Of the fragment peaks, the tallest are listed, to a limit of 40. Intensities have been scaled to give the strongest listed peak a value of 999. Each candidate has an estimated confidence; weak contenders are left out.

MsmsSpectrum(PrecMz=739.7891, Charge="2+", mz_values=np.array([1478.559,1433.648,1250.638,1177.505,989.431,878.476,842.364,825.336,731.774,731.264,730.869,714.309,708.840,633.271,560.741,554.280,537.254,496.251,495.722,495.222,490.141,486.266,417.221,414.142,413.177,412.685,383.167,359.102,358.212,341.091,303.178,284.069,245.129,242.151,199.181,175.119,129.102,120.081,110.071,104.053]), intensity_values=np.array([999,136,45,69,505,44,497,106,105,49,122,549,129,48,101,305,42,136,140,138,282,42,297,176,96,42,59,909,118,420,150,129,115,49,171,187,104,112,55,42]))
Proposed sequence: C[Pyro-carbamidomethyl]ASGMFQC[Carbamidomethyl]HNQR, probability 70%; else something else, probability 30%
Neutral mass: 1477.564 Da
Peak annotations: 104.053 [immonium M]; 110.071 [immonium H]; 120.081 [immonium F]; 175.119 [y1]; 284.069 [b3-H2O]; 303.178 [y2]; 341.091 [b4-H2O]; 359.102 [b4]; 413.177 [y6-NH3^2]; 417.221 [y3]; 490.141 [b5]; 495.222 [y7^2]; 495.722 [y7^2+i]; 537.254 [y4-NH3]; 554.280 [y4]; 560.741 [y8^2]; 714.309 [y5]; 825.336 [y6-NH3]; 842.364 [y6]; 989.431 [y7]; 1177.505 [y9]

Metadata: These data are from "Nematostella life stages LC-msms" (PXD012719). Organism: Nematostella vectensis. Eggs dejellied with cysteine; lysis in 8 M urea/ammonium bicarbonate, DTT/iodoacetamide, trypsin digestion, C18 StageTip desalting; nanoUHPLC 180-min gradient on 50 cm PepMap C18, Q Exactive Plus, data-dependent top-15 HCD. Proteins were proteolysed with trypsin. The software merged each recognised isotope cluster into one peak at charge 1.